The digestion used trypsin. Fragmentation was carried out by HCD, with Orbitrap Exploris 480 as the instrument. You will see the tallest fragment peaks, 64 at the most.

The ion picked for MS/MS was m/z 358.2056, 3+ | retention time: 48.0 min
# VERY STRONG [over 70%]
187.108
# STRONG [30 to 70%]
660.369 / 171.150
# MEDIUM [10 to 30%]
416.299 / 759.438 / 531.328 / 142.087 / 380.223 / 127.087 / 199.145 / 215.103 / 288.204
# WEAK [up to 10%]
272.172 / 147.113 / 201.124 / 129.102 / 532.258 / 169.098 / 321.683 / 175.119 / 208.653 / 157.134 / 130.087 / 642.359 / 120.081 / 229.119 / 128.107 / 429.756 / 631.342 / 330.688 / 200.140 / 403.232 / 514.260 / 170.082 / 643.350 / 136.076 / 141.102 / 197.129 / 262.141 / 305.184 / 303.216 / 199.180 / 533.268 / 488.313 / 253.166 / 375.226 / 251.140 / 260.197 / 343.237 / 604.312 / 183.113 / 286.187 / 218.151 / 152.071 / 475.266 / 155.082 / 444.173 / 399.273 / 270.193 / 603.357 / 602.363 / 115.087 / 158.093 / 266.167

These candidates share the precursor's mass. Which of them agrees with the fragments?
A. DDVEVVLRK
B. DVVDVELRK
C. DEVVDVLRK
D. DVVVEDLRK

Option D, DVVVEDLRK.

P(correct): 0.99
Fragment matches: 187.108 -> a2; 660.369 -> y5; 171.150 -> int VV-28; 416.299 -> y3; 759.438 -> y6; 531.328 -> y4; 380.223 -> y6^2; 199.145 -> int VV; 215.103 -> b2; 147.113 -> y1; 201.124 -> int VE-28; 129.102 -> y1-18; 321.683 -> y5-18^2; 208.653 -> y3^2; 130.087 -> y1-17; 642.359 -> y5-18; 229.119 -> int VE; 429.756 -> y7^2; 330.688 -> y5^2; 200.140 -> y3-17^2; 514.260 -> int EDLR; 303.216 -> y2; 286.187 -> y2-17; 399.273 -> y3-17; 270.193 -> int LR; 266.167 -> y4^2